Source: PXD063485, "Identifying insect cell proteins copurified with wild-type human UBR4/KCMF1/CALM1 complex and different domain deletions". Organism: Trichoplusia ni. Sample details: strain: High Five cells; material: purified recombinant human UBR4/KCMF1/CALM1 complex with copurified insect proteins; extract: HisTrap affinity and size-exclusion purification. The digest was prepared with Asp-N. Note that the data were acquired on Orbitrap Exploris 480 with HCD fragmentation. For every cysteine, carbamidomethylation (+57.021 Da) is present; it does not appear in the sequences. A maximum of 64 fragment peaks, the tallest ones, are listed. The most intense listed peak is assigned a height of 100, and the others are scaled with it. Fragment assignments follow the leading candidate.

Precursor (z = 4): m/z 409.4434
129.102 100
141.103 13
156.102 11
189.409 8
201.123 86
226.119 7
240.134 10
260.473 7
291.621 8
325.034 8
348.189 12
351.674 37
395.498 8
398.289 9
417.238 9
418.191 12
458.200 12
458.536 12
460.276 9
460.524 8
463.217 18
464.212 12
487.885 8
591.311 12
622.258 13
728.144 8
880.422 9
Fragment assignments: 129.102 [y1-H2O], 201.123 [a2], 351.674 [y6-H2O^2], 463.217 [y4], 591.311 [y5], 348.189 [y3], 418.191 [y7^2]
Plausible peptides:
- DIKEENADEKDSNK (confidence 0.90)
Precursor mass error: +0.8 ppm
Explained intensity: 59%
Bonds covered: 4 of 13
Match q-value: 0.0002
Measured neutral mass: 1633.744 Da